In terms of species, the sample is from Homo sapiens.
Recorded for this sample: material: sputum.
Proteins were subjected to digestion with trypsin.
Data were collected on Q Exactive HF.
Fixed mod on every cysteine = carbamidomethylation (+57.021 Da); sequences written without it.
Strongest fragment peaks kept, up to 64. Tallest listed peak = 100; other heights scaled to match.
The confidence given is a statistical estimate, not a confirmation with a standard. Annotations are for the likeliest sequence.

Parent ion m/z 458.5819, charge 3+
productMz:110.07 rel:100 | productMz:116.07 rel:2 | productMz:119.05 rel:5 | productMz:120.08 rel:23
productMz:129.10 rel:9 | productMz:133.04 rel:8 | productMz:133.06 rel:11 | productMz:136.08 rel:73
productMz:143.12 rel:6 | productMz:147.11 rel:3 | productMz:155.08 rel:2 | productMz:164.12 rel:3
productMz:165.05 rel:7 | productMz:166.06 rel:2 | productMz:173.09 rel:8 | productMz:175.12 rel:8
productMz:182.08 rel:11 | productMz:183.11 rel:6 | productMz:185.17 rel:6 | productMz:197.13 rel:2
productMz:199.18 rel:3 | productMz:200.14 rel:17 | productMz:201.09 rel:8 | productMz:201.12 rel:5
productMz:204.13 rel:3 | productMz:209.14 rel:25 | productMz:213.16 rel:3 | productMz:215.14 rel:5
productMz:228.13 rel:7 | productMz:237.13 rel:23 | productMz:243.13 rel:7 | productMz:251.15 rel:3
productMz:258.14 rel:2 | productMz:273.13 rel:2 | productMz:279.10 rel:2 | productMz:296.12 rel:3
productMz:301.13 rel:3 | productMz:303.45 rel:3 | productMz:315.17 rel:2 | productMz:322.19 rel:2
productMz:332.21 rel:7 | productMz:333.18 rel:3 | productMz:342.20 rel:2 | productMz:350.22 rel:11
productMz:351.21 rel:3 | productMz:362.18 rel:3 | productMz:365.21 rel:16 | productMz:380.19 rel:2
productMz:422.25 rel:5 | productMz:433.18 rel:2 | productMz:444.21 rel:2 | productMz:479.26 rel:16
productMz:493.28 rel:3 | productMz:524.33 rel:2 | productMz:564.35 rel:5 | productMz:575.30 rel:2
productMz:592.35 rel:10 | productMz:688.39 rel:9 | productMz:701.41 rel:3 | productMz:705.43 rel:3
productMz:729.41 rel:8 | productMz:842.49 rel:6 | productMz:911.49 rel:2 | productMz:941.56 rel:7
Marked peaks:
y1+ +N	133.06
y2+ +Y	296.12
y3+ +H	433.18
b2+ +HV	237.13
b3+ +I	350.22
b4+ +E	479.26
b5+ +I	592.35
b6+ +H	729.41
b6++	365.21
b7+ +I	842.49
b8+ +V	941.56
y2-NH3+	279.10
b3-H2O+	332.21
a2+	209.14
a5+	564.35
a6+	701.41
VI-CO internal	185.17
VI internal	213.16
IE-CO internal	215.14
IE internal	243.13
IH internal	251.15
HY-CO internal	273.13
HY internal	301.13
VIE internal	342.20
EIH-H2O internal	362.18
EIH internal	380.19
IEIH internal	493.28
imm(H)	110.07
imm(Y)	136.08
Candidate: HVIEIHIVHYN
Est. probability: 99%
Other contenders: none
Mods: none
Chemical formula: C64H96N18O16
Explained intensity: 66%
Cleavages seen: 9 of 10
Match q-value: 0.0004
From protein: Carbonic anhydrase 6 (CA6, P23280)
Protein's organism: Homo sapiens
Measured neutral mass: 1372.724 Da